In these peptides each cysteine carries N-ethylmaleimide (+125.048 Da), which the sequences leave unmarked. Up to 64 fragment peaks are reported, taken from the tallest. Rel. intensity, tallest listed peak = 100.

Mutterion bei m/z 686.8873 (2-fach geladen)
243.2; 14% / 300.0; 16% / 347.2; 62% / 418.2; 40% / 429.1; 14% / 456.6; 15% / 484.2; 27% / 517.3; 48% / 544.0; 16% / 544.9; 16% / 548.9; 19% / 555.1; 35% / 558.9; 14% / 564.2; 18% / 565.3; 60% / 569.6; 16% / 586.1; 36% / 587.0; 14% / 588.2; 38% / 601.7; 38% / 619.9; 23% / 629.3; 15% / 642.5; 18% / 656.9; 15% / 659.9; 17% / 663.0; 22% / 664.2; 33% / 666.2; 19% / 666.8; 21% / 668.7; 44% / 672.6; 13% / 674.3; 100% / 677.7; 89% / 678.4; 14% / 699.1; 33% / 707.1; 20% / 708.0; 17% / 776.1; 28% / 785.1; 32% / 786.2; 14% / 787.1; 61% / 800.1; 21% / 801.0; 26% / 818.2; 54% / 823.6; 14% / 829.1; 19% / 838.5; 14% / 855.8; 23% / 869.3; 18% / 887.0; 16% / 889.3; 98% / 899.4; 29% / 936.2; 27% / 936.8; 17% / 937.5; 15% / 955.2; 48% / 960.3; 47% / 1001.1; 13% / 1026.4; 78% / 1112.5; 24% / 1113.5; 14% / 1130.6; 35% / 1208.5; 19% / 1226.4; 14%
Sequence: GIELAAETAVASIK [confident]
PTMs: none; Chemical formula: C60H105N15O21; Calculated monoisotopic mass: 1371.7609 Da; Error: -0.7 ppm; Cleavages seen: 10 of 13; Neutral mass: 1371.760 Da
Identified fragments:
* 889.3 = y9
* 677.7 = precursor-H2O++
* 1026.4 = b11
* 347.2 = y3
* 818.2 = y8
* 955.2 = b10
* 517.3 = y5
* 960.3 = y10
* 418.2 = y4
* 601.7 = y12++
* 588.2 = y6
* 555.1 = b6
* 785.1 = b8
* 484.2 = b5
* 1208.5 = b13-H2O
* 666.2 = b7-H2O
* 300.0 = b3
* 937.5 = b10-H2O
* 1226.4 = b13
* 786.2 = b8 iso1

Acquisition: Digestion of the proteins employed trypsin. Acquired on Orbitrap Fusion Lumos with CID. The fragment scans are low resolution (about ±0.5 m/z).